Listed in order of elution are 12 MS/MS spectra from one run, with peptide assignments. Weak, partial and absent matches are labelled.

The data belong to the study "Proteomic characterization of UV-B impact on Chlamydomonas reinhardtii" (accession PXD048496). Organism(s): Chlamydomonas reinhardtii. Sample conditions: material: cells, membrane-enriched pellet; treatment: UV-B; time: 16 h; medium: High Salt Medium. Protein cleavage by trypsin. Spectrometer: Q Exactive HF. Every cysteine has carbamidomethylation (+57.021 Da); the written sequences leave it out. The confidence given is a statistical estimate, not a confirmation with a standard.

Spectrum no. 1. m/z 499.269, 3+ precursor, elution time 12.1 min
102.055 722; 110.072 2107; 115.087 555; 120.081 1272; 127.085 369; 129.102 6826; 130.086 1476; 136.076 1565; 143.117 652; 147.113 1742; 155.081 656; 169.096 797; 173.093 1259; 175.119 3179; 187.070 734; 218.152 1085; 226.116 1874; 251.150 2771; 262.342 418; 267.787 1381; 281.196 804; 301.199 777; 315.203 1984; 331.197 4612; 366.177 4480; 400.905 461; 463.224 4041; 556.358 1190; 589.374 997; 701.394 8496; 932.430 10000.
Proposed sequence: LHDPM(+15.99)TVNLKPSK
Probability correct: 0.80
Not ruled out: anything else - 0.20
Peak annotations: 110.07 immonium H; 129.10 y1-H2O; 130.09 y1-NH3; 147.11 y1; 251.15 b2; 331.20 y3; 366.18 b3; 463.22 b4

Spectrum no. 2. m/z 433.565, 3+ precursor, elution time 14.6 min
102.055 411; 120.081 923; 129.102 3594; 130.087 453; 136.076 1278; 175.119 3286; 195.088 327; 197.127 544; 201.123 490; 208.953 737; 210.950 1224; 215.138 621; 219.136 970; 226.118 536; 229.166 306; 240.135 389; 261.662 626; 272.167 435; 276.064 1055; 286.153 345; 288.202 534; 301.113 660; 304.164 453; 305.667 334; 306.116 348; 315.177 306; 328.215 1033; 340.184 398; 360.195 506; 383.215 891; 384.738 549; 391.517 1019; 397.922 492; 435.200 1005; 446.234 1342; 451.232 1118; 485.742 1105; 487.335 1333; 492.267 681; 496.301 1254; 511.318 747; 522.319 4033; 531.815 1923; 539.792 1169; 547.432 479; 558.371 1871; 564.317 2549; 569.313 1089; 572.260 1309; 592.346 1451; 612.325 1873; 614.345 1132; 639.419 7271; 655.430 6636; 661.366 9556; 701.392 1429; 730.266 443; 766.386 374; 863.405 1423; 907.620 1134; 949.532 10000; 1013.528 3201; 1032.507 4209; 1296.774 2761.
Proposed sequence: SKLDGHPLFER
Probability correct: 0.75
Not ruled out: anything else - 0.25
Peak annotations: 102.06 immonium E; 120.08 immonium F; 175.12 y1; 226.12 y3++; 286.15 y2-H2O; 304.16 y2; 451.23 y3; 485.74 y8++; 564.32 y4; 661.37 y5

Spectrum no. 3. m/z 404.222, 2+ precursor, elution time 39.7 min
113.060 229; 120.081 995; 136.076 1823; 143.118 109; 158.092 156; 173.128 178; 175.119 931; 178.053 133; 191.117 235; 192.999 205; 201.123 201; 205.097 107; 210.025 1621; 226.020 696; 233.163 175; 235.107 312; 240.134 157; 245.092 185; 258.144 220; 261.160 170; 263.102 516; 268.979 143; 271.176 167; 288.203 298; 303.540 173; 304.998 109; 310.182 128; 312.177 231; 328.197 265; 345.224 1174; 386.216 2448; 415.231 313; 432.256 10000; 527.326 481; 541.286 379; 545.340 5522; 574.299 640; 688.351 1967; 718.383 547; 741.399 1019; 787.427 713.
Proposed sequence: FLDSAVR
Probability correct: 0.40
Not ruled out: anything else - 0.60
Peak annotations: 120.08 immonium F; 158.09 y1-NH3; 175.12 y1; 233.16 a2; 240.13 int. SAV-H2O; 258.14 int. SAV; 261.16 b2; 328.20 y3-NH3; 345.22 y3; 415.23 y4-NH3; 432.26 y4

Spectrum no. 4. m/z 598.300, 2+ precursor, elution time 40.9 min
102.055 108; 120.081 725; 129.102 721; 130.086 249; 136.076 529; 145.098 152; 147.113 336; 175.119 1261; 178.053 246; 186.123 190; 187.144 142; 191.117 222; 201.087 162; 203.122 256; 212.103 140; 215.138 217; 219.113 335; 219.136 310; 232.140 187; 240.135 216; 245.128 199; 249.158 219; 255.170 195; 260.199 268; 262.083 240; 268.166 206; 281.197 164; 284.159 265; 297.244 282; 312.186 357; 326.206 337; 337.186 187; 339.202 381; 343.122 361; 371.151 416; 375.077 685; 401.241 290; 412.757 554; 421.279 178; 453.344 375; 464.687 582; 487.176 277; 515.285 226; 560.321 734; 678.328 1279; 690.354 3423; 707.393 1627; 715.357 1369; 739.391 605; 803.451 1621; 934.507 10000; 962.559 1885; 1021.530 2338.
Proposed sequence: TCGGLFNALSR
Probability correct: 0.25
Not ruled out: anything else - 0.75
Peak annotations: 120.08 immonium F; 175.12 y1; 245.13 y2-NH3; 262.08 b2; 560.32 y5; 690.35 y6-NH3; 707.39 y6; 803.45 y7-NH3; 934.51 y9

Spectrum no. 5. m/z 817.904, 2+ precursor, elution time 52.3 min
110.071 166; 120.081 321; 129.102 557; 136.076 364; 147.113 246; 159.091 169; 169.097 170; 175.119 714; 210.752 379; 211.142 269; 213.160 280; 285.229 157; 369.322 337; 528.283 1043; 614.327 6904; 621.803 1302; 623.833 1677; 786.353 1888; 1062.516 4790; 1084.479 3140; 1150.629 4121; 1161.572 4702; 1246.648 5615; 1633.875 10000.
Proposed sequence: unknown

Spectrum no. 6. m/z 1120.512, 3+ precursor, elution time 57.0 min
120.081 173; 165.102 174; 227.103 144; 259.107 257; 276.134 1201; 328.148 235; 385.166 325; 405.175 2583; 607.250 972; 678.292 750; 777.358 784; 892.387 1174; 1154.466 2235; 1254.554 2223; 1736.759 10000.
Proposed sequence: none found
Some peaks fit a peptide that may have been co-isolated: FQEVPETGVVFDDVAGCDGAK [z=2] - 276.13 b2; 405.18 b3; 607.25 y6; 678.29 y7; 777.36 y8; 892.39 y9

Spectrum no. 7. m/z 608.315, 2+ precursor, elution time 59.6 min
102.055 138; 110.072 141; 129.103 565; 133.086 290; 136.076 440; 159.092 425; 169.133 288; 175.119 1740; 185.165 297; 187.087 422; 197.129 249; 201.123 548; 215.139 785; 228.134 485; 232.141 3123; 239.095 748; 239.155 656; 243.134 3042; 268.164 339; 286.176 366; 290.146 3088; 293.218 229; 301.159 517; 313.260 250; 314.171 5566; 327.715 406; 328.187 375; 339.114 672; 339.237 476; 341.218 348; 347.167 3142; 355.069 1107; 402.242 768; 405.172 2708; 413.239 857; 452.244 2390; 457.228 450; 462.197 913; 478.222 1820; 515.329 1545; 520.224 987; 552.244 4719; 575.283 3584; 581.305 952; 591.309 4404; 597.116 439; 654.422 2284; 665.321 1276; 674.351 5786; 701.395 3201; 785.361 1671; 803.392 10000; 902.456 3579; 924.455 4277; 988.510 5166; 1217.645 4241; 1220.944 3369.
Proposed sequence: LEAVQEELER
Probability correct: 0.35
Not ruled out: anything else - 0.65
Peak annotations: 102.06 immonium E; 175.12 y1; 215.14 a2; 243.13 b2; 286.18 a3; 314.17 b3; 413.24 b4; 803.39 y6; 902.46 y7

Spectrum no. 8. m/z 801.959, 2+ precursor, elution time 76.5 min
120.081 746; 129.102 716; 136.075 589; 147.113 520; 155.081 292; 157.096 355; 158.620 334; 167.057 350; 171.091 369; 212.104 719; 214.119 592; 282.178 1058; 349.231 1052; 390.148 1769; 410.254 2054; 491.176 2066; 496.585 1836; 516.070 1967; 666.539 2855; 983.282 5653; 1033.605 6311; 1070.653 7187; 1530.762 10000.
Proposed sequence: GVGATFLSVETPLAIK
Probability correct: 0.60
Not ruled out: anything else - 0.40
Peak annotations: 120.08 immonium F; 129.10 a2; 147.11 y1; 157.10 b2; 214.12 b3; 1070.65 y10

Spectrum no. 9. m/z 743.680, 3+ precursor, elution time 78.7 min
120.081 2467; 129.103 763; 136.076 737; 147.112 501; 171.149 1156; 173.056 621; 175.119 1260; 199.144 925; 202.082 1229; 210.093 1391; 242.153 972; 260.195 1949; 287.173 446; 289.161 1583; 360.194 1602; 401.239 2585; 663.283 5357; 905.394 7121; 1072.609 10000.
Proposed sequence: VVSSAEELTNFFNQCVDNR
Probability correct: 0.90
Peak annotations: 120.08 immonium F; 171.15 a2; 175.12 y1; 199.14 b2; 289.16 y2; 663.28 y5; 905.39 y7

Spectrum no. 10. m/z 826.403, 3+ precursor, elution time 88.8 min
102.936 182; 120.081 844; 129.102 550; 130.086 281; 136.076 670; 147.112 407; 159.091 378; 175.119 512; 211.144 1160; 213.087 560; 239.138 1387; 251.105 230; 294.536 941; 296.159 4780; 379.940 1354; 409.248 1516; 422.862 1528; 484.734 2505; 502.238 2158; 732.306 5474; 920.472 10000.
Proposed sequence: not identified

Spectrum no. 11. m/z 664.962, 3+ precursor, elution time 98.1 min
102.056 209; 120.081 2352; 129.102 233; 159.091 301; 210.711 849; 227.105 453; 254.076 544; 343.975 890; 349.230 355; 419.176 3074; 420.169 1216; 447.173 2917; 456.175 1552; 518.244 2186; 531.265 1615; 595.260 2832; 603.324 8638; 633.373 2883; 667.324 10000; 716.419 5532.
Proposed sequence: no reliable match

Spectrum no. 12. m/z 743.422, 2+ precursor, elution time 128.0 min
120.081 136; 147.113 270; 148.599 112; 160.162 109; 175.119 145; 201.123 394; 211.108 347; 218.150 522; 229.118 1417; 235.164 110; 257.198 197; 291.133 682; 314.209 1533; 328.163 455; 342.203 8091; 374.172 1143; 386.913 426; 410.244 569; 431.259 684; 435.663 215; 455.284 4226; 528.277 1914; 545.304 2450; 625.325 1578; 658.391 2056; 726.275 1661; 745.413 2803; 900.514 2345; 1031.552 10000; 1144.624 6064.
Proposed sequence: unknown